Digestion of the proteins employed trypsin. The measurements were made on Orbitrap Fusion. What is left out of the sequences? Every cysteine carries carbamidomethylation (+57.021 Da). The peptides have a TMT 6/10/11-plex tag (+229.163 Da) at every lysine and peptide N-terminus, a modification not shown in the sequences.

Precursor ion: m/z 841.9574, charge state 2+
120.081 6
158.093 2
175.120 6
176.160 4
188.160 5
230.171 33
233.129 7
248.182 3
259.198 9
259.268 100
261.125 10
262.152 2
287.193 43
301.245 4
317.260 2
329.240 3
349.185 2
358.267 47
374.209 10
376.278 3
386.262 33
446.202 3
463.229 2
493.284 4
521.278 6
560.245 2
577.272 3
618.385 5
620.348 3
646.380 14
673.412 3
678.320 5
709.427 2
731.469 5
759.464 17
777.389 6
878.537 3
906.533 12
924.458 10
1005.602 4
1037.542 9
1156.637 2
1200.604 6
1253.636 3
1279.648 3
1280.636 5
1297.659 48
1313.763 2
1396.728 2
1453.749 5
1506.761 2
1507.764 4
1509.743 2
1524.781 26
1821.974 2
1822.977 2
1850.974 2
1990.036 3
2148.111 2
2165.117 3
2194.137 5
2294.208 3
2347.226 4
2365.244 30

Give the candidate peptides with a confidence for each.
GVPYLFVTNNSSR [almost certain]

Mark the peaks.
120.081 [imm(F)], 158.093 [y1-NH3], 175.120 [y1], 230.171 [tag ion], 233.129 [int(PY-CO)], 259.198 [a1], 261.125 [int(PY)], 262.152 [y2], 287.193 [b1], 349.185 [y3], 358.267 [a2], 374.209 [int(PYL)], 386.262 [b2], 446.202 [y4-NH3], 463.229 [y4], 521.278 [int(PYLF)], 560.245 [y5-NH3], 577.272 [y5], 618.385 [a4], 620.348 [int(PYLFV)], 646.380 [b4], 678.320 [y6], 731.469 [a5], 759.464 [b5], 777.389 [y7], 878.537 [a6], 906.533 [b6], 924.458 [y8], 1005.602 [b7], 1037.542 [y9], 1200.604 [y10], 1279.648 [y11-H2O], 1280.636 [y11-NH3], 1297.659 [y11], 1396.728 [y12]

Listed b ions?
b1, b2, b4, b5, b6 and b7.

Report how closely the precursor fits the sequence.
The error is +0.7 ppm relative to the theoretical m/z of 841.9568.

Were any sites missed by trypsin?
No missed sites.